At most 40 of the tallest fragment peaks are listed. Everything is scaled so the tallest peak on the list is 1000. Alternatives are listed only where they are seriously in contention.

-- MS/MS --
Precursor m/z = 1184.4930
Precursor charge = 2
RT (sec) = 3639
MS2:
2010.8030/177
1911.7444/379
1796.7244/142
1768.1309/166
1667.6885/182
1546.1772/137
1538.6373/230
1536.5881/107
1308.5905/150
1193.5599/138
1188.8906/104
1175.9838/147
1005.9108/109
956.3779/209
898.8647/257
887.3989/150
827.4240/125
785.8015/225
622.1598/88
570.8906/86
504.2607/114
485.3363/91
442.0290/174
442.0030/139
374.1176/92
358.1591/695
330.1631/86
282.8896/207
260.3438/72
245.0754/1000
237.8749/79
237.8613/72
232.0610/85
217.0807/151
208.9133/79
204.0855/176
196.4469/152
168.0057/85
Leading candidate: DEIVDEEDDDESTRTDKDEL
Probability: 45%
Next best: DEIVDEEDDDESTRTDKDEI (45%)
I/L variants: identical fragment masses.
Fragment annotation, assuming the first:
a2	217.08
b2	245.08
a3	330.16
b3	358.16
internal DEE	374.12
y4	504.26
y15 2+	898.86
y16 2+	956.38
y17 2+	1005.91
p-NH3 2+	1175.98
y10	1193.56
y11	1308.59
y13	1538.64
y14	1667.69
y15	1796.72
y16	1911.74
y17	2010.80

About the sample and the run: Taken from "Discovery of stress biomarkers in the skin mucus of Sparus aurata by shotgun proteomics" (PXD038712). The sample is from Sparus aurata. The protease used was trypsin. Measured on Q Exactive.